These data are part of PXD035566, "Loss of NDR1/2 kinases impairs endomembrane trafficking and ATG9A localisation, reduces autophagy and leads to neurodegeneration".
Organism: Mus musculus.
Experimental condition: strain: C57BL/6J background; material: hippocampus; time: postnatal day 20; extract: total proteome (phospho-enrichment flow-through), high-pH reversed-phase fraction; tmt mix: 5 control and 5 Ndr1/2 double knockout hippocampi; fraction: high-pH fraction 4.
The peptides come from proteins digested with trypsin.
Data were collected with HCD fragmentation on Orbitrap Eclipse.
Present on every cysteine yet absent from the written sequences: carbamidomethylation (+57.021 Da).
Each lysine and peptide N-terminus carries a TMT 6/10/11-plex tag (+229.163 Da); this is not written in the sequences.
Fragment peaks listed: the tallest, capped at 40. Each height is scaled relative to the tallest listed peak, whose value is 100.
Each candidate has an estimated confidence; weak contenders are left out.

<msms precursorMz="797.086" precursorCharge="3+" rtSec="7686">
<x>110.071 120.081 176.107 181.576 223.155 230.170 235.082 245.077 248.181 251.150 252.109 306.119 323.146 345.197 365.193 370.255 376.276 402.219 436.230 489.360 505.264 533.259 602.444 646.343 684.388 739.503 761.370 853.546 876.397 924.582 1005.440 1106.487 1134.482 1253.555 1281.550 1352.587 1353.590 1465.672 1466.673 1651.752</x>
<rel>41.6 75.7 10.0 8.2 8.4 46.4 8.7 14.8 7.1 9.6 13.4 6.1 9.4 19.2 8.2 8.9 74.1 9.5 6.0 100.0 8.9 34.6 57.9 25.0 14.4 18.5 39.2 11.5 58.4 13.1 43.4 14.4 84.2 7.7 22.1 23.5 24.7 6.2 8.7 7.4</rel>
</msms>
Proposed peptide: DGMLDDEEFALANHLIK
How sure: confident, 99%
Molecular formula: C100[13C]8H171N23[15N]2O33S; Matched intensity: 94%; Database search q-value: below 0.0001; Neutral mass: 2388.236 Da
Identified fragments: y2 = 489.360, b8 = 1134.482, imm F = 120.081, y1 = 376.276, b6 = 876.397, y3 = 602.444, intact tag = 230.170, b7 = 1005.440, imm H = 110.071, b5 = 761.370, b3 = 533.259, b4 = 646.343, b10 M+1 = 1353.590, b10 = 1352.587, b9 = 1281.550, b1 = 345.197, y4 = 739.503, internal DE = 245.077, a8 = 1106.487, internal NH = 252.109, y6 = 924.582, y5 = 853.546, internal HL = 251.150, b2 = 402.219, internal ANH = 323.146, a3 = 505.264, y4²⁺ = 370.255, b11 M+1 = 1466.673, internal HL-CO = 223.155, internal NHL = 365.193, a9 = 1253.555, b11 = 1465.672, internal LANH = 436.230